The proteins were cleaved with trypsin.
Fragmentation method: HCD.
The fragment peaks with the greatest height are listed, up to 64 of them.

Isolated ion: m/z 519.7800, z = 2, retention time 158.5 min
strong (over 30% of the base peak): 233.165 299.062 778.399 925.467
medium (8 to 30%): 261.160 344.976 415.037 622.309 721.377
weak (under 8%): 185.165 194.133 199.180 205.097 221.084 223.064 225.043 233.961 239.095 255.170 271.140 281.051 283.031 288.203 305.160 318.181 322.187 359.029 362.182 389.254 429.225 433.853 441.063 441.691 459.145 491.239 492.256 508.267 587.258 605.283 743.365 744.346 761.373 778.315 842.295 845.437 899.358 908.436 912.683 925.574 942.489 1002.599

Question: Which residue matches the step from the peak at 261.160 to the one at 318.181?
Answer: That is a gap of 57.021, so it matches glycine (G) (residue mass 57.021).

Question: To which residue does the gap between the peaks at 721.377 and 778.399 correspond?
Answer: A residue mass of 57.021, that of glycine (G), matches the observed gap of 57.022.

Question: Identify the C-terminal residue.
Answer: R, that is, arginine.

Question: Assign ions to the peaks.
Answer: 322.187 y2 +FR, 508.267 y3 +W, 622.309 y4 +N, 721.377 y5 +V, 778.399 y6 +G, 925.467 y7 +F, 261.160 b2 +IF, 318.181 b3 +G, 305.160 y2-17, 491.239 y3-17, 605.283 y4-17, 761.373 y6-17, 908.436 y7-17, 233.165 a2, 205.097 FG internal, 271.140 GVN internal

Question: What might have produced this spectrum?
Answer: IFGVNWFR
Match probability: 0.99
Alternative assignments: none found

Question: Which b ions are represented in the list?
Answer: b2 and b3.

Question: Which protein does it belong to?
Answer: Phosphoenolpyruvate carboxykinase [GTP] (pckG, Q8KAD1), residues 493 to 500.